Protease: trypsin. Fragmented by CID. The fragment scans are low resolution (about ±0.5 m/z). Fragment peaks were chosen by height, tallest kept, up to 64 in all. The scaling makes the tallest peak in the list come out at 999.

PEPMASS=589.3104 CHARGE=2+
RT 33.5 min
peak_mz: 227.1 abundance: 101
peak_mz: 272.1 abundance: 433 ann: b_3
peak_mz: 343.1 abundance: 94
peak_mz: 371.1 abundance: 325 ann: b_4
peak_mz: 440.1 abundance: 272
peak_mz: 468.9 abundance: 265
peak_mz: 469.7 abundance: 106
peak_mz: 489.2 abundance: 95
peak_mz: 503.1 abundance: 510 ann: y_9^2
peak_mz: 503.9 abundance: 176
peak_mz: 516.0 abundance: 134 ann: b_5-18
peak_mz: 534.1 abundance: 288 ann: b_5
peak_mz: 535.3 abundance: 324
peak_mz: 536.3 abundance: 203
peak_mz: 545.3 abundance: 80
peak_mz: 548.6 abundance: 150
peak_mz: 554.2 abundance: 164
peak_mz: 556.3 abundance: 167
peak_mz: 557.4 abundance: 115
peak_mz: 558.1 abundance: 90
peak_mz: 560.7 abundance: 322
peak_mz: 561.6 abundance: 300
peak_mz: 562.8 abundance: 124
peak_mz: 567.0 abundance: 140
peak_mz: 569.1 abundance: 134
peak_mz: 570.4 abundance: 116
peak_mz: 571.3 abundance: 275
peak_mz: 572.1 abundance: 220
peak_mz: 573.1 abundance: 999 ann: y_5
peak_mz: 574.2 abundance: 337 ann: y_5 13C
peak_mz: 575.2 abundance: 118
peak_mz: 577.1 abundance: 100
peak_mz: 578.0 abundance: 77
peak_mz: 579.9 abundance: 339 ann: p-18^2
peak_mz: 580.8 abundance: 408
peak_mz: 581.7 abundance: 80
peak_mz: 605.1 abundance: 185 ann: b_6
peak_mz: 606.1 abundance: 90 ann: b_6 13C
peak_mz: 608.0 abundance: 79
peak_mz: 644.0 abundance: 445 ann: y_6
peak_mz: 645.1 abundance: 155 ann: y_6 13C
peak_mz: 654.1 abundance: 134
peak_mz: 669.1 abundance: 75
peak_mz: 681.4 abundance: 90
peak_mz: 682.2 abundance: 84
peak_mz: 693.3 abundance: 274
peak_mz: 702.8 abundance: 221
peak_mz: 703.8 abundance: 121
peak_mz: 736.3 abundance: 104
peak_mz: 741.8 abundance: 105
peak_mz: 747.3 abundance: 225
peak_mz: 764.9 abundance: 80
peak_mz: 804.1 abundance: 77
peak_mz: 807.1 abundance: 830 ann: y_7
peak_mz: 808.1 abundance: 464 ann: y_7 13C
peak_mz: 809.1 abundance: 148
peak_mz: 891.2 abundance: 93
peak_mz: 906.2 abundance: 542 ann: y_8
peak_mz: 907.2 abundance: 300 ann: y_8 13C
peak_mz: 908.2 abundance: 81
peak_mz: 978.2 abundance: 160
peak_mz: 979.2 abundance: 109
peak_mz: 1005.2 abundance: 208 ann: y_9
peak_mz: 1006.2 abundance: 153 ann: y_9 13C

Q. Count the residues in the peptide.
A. Number of residues: 11.

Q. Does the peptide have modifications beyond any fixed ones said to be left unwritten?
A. No, there is none to report.

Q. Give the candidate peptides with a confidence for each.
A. TAVVYAPVDDK
Assignment confidence: almost certain, 99%

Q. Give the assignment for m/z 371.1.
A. The annotation at m/z 371.1 is b_4, which stands for the first 4 residues (TAVV), charge 1+.

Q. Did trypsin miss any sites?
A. It has none.

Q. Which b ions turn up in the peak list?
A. b3, b4, b5 and b6.